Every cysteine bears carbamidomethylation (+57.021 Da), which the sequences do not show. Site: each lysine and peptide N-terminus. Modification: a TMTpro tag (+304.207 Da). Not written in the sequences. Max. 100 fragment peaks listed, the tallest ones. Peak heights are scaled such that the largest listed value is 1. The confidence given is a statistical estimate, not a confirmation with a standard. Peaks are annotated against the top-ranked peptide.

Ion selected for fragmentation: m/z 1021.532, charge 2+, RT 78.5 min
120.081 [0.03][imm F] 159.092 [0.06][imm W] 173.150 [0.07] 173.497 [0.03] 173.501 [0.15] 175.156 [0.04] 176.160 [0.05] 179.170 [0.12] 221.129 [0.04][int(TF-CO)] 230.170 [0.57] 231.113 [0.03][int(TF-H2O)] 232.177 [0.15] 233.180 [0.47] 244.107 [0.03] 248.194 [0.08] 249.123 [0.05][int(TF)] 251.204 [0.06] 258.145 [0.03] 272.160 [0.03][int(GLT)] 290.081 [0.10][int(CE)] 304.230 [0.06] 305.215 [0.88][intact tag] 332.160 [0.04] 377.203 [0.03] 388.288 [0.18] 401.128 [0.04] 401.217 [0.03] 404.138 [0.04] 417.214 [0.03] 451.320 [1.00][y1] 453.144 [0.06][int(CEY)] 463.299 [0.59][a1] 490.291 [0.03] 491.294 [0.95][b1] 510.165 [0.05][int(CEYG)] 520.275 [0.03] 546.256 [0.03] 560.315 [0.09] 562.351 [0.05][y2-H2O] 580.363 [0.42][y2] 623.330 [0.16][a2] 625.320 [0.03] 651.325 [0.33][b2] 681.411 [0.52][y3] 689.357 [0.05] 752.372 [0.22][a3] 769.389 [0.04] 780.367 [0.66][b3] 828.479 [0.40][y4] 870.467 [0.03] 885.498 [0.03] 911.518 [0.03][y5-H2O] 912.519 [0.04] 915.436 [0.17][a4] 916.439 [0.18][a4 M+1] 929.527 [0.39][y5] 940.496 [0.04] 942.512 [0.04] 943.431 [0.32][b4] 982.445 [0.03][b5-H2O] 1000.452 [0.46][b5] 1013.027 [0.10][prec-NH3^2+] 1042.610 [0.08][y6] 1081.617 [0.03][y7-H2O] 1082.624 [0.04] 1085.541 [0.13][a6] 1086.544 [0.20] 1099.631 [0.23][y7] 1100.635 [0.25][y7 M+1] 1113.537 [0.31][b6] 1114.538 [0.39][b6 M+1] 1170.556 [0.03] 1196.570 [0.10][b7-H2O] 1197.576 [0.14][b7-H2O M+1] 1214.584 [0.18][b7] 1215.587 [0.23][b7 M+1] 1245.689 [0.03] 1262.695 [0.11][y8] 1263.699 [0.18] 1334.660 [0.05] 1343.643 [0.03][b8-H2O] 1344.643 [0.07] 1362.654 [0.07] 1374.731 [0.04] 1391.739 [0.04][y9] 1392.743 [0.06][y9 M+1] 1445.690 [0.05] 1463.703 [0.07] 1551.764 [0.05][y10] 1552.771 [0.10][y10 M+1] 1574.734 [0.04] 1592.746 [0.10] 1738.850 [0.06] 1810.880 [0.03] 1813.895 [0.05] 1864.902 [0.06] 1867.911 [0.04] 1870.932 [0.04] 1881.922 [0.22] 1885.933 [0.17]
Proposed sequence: WCEYGLTFTEK [very high, 99%]
Chemical formula: C82[13C]14H142N16[15N]4O26S; Cleavages seen: 10 of 10; Species: Rattus norvegicus; Measured neutral mass: 2041.049 Da; Residues the ladder does not order: none

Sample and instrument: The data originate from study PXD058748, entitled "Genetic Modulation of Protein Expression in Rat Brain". This sample is of Rattus norvegicus origin. Sample details: material: whole brain. Enzyme used for proteolysis: trypsin. Measured on Orbitrap Fusion (HCD).